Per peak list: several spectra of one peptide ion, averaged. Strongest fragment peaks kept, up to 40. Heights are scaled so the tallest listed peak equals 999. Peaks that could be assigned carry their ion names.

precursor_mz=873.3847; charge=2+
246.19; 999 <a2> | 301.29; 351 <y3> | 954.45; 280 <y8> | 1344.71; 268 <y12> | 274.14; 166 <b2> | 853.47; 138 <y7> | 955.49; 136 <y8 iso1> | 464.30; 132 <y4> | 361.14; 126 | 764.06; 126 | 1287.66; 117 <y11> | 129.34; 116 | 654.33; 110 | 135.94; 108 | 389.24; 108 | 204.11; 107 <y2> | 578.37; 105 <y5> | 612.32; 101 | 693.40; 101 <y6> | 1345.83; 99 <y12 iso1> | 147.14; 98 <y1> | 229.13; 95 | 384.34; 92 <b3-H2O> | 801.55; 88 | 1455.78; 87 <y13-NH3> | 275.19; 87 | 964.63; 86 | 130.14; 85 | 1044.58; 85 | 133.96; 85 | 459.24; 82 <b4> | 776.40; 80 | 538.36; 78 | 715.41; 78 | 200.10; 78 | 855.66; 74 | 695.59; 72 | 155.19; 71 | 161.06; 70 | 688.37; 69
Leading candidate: C[+57.0215]IQGGYITC[+57.0215]DNYPGK 99%
Modifications: carbamidomethylation on C1 and carbamidomethylation on C9 | Theoretical neutral mass: 1744.7549 Da | Share of listed intensity explained: 62% | Backbone bonds with an ion: 11 of 14 | Residues the ladder does not order: C1-I2, G5-I7

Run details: The biological source of the sample is Zea mays. Frag. method: HCD. Fragment masses are of low resolution, good to about 0.5 m/z.